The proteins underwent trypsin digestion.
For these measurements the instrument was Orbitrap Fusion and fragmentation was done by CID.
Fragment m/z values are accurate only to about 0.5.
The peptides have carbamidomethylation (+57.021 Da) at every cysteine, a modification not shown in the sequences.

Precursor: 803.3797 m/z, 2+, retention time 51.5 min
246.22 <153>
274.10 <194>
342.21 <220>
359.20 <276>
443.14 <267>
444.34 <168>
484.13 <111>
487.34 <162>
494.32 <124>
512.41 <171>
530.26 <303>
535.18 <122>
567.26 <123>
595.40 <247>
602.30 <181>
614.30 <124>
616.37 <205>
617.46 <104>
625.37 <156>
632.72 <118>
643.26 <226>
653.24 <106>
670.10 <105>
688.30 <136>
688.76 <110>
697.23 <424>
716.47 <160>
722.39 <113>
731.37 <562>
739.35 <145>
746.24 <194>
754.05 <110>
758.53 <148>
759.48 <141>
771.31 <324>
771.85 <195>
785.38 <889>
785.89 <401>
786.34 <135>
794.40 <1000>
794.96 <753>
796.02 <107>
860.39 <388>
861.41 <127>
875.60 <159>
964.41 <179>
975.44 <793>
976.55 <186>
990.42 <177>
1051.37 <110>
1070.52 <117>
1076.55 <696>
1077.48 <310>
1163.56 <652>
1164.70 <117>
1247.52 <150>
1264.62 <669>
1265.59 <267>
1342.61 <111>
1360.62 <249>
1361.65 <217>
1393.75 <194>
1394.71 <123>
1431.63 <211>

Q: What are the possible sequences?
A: VLETSTDEDEQLAR
ID confidence: secure, 99%
Runners-up: none found

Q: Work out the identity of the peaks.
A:
- 246.22: y2
- 342.21: b3
- 359.20: y3
- 443.14: b4
- 487.34: y4
- 530.26: b5
- 616.37: y5
- 617.46: y5+i
- 632.72: y11^2
- 697.23: y12^2
- 731.37: y6
- 746.24: b7
- 754.05: y13^2
- 794.40: precursor-H2O^2
- 860.39: y7
- 861.41: y7+i
- 975.44: y8
- 976.55: y8+i
- 990.42: b9
- 1076.55: y9
- 1077.48: y9+i
- 1163.56: y10
- 1164.70: y10+i
- 1247.52: b11
- 1264.62: y11
- 1265.59: y11+i
- 1342.61: b12-H2O
- 1360.62: b12
- 1361.65: b12+i
- 1393.75: y12
- 1394.71: y12+i
- 1431.63: b13